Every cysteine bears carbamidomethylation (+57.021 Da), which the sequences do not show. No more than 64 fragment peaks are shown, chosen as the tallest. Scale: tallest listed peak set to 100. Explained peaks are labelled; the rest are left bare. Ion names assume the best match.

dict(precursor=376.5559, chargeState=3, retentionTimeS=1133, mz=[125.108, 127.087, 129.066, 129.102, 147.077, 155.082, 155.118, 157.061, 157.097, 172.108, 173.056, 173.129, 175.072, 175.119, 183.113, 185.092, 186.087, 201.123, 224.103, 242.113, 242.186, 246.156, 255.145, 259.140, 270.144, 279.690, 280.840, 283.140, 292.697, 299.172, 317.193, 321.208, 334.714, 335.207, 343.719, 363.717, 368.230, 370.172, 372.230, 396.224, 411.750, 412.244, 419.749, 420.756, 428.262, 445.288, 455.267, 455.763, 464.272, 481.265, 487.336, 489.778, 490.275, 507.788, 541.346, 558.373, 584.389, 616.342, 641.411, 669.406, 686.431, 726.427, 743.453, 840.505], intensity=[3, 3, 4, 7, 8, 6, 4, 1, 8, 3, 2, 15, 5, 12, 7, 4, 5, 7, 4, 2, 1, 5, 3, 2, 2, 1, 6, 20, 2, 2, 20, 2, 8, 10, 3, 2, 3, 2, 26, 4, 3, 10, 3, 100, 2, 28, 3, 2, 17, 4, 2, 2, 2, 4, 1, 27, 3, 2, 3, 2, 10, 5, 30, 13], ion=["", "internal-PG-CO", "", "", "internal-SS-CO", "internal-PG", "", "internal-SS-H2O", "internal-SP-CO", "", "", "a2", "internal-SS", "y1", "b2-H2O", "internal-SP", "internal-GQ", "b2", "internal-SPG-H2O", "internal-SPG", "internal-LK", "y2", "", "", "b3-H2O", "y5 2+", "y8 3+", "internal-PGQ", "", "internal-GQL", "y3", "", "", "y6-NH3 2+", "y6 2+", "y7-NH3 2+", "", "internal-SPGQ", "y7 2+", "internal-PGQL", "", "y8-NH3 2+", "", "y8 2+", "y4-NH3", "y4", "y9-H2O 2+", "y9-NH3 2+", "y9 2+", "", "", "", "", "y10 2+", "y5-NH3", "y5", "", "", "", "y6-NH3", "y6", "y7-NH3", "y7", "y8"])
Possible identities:
  LSSPGQLKAAR - almost certain, 99%
Mods: none
Molecular formula: C48H86N16O15

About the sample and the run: Conditions of this sample: run type: standard. For these spectra the fragmentation method was HCD. These are synthetic peptides, not a digest.